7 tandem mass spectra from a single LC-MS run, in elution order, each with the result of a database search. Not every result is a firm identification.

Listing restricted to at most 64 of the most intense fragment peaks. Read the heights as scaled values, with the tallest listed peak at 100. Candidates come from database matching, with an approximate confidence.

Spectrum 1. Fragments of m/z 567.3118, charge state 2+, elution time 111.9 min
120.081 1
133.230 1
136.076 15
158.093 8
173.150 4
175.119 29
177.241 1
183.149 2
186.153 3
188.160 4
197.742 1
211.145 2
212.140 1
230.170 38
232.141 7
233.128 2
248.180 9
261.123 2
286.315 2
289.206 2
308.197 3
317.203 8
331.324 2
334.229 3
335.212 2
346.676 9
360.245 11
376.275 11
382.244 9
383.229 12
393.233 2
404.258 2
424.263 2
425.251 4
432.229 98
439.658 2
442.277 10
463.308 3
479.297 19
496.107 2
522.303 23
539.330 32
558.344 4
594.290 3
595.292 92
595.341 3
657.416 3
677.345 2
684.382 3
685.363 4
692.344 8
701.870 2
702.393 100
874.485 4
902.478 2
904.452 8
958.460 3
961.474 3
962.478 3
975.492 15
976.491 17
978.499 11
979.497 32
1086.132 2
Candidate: (tmt)-SDYPPLGR
Confidence: 0.99
PTMs: a TMT 6/10/11-plex tag on the N-terminus
Monoisotopic mass: 1132.6080 Da
Error: +1.0 ppm
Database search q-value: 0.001
Measured neutral mass: 1132.609 Da
Stretches of unproven order: P5-L6
Fragment annotation: 702.393 -> y6+ | 432.229 -> b2+ | 595.292 -> b3+ | 230.170 -> intact tag | 539.330 -> y5+ | 175.119 -> y1+ | 522.303 -> y5-NH3+ | 136.076 -> Y immonium | 442.277 -> y4+ | 317.203 -> b1+ | 158.093 -> y1-NH3+ | 692.344 -> b4+ | 232.141 -> y2+ | 425.251 -> y4-NH3+ | 685.363 -> y6-NH3+ | 874.485 -> a6+ | 308.197 -> internal PPL | 902.478 -> b6+ | 183.149 -> internal PL-CO | 289.206 -> a1+ | 233.128 -> internal YP-CO | 261.123 -> internal YP | 211.145 -> internal PL

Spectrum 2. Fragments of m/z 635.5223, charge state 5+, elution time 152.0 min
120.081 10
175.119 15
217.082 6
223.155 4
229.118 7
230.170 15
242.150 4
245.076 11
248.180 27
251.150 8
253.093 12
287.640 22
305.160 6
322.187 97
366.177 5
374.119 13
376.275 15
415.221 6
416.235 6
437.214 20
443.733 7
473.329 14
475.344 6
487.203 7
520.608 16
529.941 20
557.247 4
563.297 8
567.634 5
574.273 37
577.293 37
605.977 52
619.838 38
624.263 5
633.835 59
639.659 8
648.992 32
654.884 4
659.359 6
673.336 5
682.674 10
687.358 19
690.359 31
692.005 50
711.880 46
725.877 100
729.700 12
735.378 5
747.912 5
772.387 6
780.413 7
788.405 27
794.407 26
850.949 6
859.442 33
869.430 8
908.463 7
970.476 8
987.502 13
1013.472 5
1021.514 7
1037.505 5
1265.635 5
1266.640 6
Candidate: (tmt)-GEAGERGPP(ox)GLP(ox)AHLDEELQATLHDFR
Confidence: 0.70
Measured neutral mass: 3172.575 Da
Fragment annotation: 725.877 -> b13++ | 322.187 -> y2+ | 633.835 -> b11++ | 605.977 -> b16+++ | 692.005 -> b18+++ | 574.273 -> y4+ | 577.293 -> b10++ | 859.442 -> y7+ | 648.992 -> b17+++ | 690.359 -> b12++ | 788.405 -> y6+ | 794.407 -> b14++ | 287.640 -> y4++ | 529.941 -> b14+++ | 437.214 -> y3+ | 687.358 -> y5+ | 230.170 -> intact tag | 175.119 -> y1+ | 987.502 -> y8+ | 374.119 -> internal DEE | 729.700 -> b19+++ | 253.093 -> internal HD | 245.076 -> internal DE | 120.081 -> F immonium | 251.150 -> internal HL | 970.476 -> y8-NH3+ | 869.430 -> b7-NH3+ | 908.463 -> b16++ | 443.733 -> b7++ | 487.203 -> internal LDEE | 229.118 -> internal LD | 305.160 -> y2-NH3+ | 217.082 -> internal DE-CO | 850.949 -> b15++ | 415.221 -> b6++ | 416.235 -> b2+ | 772.387 -> b20+++ | 1037.505 -> b18++ | 366.177 -> internal HLD | 673.336 -> b5+ | 567.634 -> b15+++ | 223.155 -> internal HL-CO | 242.150 -> internal LQ | 557.247 -> y4-NH3+

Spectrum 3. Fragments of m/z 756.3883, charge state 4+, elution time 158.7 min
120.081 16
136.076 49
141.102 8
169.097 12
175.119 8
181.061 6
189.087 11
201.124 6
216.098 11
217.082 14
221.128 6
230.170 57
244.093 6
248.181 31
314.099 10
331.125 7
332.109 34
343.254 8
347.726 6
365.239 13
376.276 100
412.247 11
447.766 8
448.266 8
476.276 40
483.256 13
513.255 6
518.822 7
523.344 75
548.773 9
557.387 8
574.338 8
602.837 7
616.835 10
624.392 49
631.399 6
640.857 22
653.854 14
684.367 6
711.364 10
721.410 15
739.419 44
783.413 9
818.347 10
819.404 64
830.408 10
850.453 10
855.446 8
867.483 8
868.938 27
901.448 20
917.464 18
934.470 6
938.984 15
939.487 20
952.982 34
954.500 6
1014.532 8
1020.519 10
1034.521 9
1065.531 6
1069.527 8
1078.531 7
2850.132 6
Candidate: (tmt)-SEDLLDYGPFRDVPAYSQDTFK(tmt) picked at isotope +1
Confidence: 0.99
PTMs: a TMT 6/10/11-plex tag on the N-terminus and a TMT 6/10/11-plex tag on K22
Monoisotopic mass: 3020.5173 Da
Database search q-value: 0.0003
Organism: Homo sapiens
Measured neutral mass: 3021.524 Da (M+1 peak)
Stretches of unproven order: S1-Y7, G8-D12
Fragment annotation: 376.276 -> y1+ | 523.344 -> y2+ | 819.404 -> b12++ | 230.170 -> intact tag | 136.076 -> Y immonium | 624.392 -> y3+ | 739.419 -> y4+ | 952.982 -> b15++ | 868.938 -> b13++ | 917.464 -> b14++ | 120.081 -> F immonium | 721.410 -> y4-H2O+ | 217.082 -> internal DT | 169.097 -> internal PA | 216.098 -> internal SQ | 189.087 -> internal DT-CO | 850.453 -> y5-NH3+ | 1034.521 -> b16++ | 141.102 -> internal PA-CO | 867.483 -> y5+ | 1069.527 -> b17-NH3++ | 331.125 -> internal SQD | 1065.531 -> b7+ | 244.093 -> internal QD

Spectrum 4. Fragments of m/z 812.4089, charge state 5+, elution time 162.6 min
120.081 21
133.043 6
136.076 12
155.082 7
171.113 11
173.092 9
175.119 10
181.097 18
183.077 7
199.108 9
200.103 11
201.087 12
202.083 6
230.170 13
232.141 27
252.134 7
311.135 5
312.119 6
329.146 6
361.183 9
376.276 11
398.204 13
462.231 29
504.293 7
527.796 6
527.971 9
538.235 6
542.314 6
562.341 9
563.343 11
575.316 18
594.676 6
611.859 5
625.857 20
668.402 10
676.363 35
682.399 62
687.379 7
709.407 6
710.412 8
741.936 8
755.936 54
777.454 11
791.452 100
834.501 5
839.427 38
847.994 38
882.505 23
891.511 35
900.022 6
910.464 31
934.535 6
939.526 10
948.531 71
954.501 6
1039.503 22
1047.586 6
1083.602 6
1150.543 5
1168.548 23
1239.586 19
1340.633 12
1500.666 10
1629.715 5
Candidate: (tmt)-AM(ox)ASINERPVIFALSNPTAQAEC(cam)TAEEAYTLTEGR picked at isotope +1
Confidence: 0.70
Other candidates: (tmt)-AMASINERP(ox)VIFALSNPTAQAEC(cam)TAEEAYTLTEGR picked at isotope +1 (prob. 0.05); (tmt)-AMASINERPVIFALSNP(ox)TAQAEC(cam)TAEEAYTLTEGR picked at isotope +1 (prob. 0.05)
Too few site-determining ions to place the modification firmly.
Measured neutral mass: 4057.008 Da (M+1 peak)
Fragment annotation for the first candidate: 839.427 -> y7+ | 676.363 -> y6+ | 910.464 -> y8+ | 462.231 -> y4+ | 232.141 -> y2+ | 1168.548 -> y10+ | 1039.503 -> y9+ | 120.081 -> F immonium | 1239.586 -> y11+ | 181.097 -> y3++ | 575.316 -> y5+ | 230.170 -> intact tag | 398.204 -> internal PTAQ | 136.076 -> Y immonium | 1340.633 -> y12+ | 1500.666 -> y13+ | 175.119 -> y1+ | 361.183 -> y3+ | 542.314 -> b4-CH4SO+ | 133.043 -> C(cam) immonium | 329.146 -> internal QAE | 1629.715 -> y14+ | 1150.543 -> y10-H2O+ | 311.135 -> internal QAE-H2O

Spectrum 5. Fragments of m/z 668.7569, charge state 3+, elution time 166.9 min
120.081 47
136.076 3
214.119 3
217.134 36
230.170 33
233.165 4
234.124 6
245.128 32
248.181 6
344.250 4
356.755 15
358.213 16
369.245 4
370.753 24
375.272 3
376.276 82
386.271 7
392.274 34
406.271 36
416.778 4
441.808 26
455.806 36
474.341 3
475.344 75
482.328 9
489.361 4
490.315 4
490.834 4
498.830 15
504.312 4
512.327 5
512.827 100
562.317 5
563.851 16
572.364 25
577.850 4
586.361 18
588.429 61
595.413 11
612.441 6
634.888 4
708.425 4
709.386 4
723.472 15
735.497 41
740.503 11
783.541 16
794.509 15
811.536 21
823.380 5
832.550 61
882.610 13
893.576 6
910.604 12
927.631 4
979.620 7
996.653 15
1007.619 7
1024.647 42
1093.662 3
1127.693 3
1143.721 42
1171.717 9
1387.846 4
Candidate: (tmt)-RILQAVNFPFLVK(tmt) picked at isotope +1
Confidence: 0.99
PTMs: a TMT 6/10/11-plex tag on the N-terminus and a TMT 6/10/11-plex tag on K13
Monoisotopic mass: 2002.2497 Da
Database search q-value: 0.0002
Organism: Homo sapiens
Measured neutral mass: 2003.249 Da (M+1 peak)
Stretches of unproven order: none
Fragment annotation: 512.827 -> b7++ | 376.276 -> y1+ | 475.344 -> y2+ | 588.429 -> y3+ | 832.550 -> y5+ | 120.081 -> F immonium | 1024.647 -> b7+ | 1143.721 -> a8+ | 735.497 -> y4+ | 406.271 -> b5++ | 455.806 -> b6++ | 217.134 -> internal FP-CO | 230.170 -> intact tag | 245.128 -> internal FP | 370.753 -> b4++ | 811.536 -> b5+ | 586.361 -> b8++ | 783.541 -> a5+ | 358.213 -> internal PFL | 794.509 -> b5-NH3+ | 996.653 -> a7+ | 723.472 -> b4-NH3+ | 882.610 -> a6+ | 910.604 -> b6+ | 595.413 -> b3-NH3+ | 740.503 -> b4+ | 1171.717 -> b8+ | 482.328 -> b2-NH3+ | 1007.619 -> b7-NH3+ | 979.620 -> y6+ | 386.271 -> b1+ | 612.441 -> b3+ | 893.576 -> b6-NH3+ | 490.315 -> y6++ | 634.888 -> b9++ | 708.425 -> b10++ | 416.778 -> y5++ | 577.850 -> b8-NH3++ | 504.312 -> b7-NH3++ | 214.119 -> internal VN | 1093.662 -> y7+

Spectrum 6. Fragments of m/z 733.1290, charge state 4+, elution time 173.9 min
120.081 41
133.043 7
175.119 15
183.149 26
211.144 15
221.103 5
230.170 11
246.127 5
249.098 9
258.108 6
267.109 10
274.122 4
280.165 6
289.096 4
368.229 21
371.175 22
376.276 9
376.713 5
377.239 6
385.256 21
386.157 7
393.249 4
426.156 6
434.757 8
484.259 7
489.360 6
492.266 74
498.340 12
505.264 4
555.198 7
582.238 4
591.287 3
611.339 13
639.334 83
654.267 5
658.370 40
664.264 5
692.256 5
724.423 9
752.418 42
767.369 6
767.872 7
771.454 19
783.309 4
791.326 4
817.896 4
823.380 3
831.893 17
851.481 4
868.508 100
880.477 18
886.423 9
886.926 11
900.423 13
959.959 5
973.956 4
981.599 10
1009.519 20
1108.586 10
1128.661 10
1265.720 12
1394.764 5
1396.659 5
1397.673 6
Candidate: (tmt)-FDFLQEVC(cam)QHEHFIPLC(cam)LPIR picked at isotope +2
Confidence: 0.99
PTMs: a TMT 6/10/11-plex tag on the N-terminus, carbamidomethylation on C8 and carbamidomethylation on C17
Monoisotopic mass: 2926.4825 Da
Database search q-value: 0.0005
Organism: Homo sapiens
Measured neutral mass: 2928.487 Da (M+2 peak)
Stretches of unproven order: C8-H10, P19-I20
Fragment annotation: 868.508 -> y7+ | 639.334 -> b3+ | 492.266 -> b2+ | 752.418 -> b4+ | 120.081 -> F immonium | 658.370 -> y5+ | 183.149 -> internal IP-CO | 371.175 -> internal PLC(cam) | 385.256 -> y3+ | 368.229 -> y3-NH3+ | 1009.519 -> b6+ | 771.454 -> y6+ | 880.477 -> b5+ | 831.893 -> b11++ | 211.144 -> internal IP | 175.119 -> y1+ | 900.423 -> b12++ | 611.339 -> a3+ | 1265.720 -> y10+ | 498.340 -> y4+ | 230.170 -> intact tag | 1128.661 -> y9+ | 981.599 -> y8+ | 267.109 -> internal HE | 1108.586 -> b7+ | 724.423 -> a4+ | 249.098 -> internal HE-H2O | 434.757 -> y7++ | 767.872 -> b10++ isotope | 555.198 -> internal C(cam)QHE | 484.259 -> internal IPLC(cam) | 133.043 -> C(cam) immonium | 767.369 -> b10++ | 426.156 -> internal C(cam)QH | 377.239 -> b1+ | 258.108 -> internal QE | 1394.764 -> y11+ | 246.127 -> internal LC(cam)-CO | 851.481 -> y7-NH3+ | 289.096 -> internal C(cam)Q | 274.122 -> internal LC(cam) | 973.956 -> b13++ | 823.380 -> b11-NH3++

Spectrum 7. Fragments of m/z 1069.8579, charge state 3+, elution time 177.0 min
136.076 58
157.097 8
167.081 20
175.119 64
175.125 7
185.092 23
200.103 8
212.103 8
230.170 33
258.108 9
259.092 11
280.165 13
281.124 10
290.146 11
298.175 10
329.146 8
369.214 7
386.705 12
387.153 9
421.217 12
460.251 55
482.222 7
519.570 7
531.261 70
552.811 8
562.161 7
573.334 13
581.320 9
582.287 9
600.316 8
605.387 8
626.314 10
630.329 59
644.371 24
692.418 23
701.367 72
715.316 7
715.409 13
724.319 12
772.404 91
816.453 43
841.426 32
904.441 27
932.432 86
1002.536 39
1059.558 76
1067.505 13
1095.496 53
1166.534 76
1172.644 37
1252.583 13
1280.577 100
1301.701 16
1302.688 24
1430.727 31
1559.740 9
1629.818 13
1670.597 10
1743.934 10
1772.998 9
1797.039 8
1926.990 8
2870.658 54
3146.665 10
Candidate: (tmt)-EGDVAAC(cam)YANPSLAQEELGWTAALGLDR picked at isotope +1
Confidence: 0.99
PTMs: a TMT 6/10/11-plex tag on the N-terminus and carbamidomethylation on C7
Monoisotopic mass: 3205.5553 Da
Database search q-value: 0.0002
Organism: Homo sapiens
Measured neutral mass: 3206.552 Da (M+1 peak)
Stretches of unproven order: E1-D3, P11-L13, A14-Q15, G25-L26
Fragment annotation: 1280.577 -> b10+ | 772.404 -> b6+ | 932.432 -> b7+ | 1166.534 -> b9+ | 1059.558 -> y10+ | 701.367 -> b5+ | 531.261 -> b3+ | 175.119 -> y1+ | 630.329 -> b4+ | 136.076 -> Y immonium | 460.251 -> y4+ | 1095.496 -> b8+ | 816.453 -> y8+ | 1002.536 -> y9+ | 1172.644 -> y11+ | 230.170 -> intact tag | 1430.727 -> y13+ | 904.441 -> a7+ | 644.371 -> y6+ | 185.092 -> internal PS | 167.081 -> internal PS-H2O | 1252.583 -> a10+ | 573.334 -> y5+ | 1067.505 -> a8+ | 715.409 -> y7+ | 1629.818 -> y15+ | 280.165 -> internal PSL-H2O | 290.146 -> y2+ | 259.092 -> internal EE | 298.175 -> internal PSL | 626.314 -> internal PSLAQE | 387.153 -> internal QEE | 258.108 -> internal QE | 1559.740 -> b13-H2O+ | 1926.990 -> y18+ | 212.103 -> internal NP | 329.146 -> internal AQE | 200.103 -> internal AQ | 157.097 -> internal PS-CO | 369.214 -> internal PSLA

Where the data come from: Source organism: Homo sapiens. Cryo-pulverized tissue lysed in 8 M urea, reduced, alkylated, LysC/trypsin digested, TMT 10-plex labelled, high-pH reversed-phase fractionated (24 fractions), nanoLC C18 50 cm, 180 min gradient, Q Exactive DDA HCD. The protease here was trypsin. Measured on Q Exactive (HCD).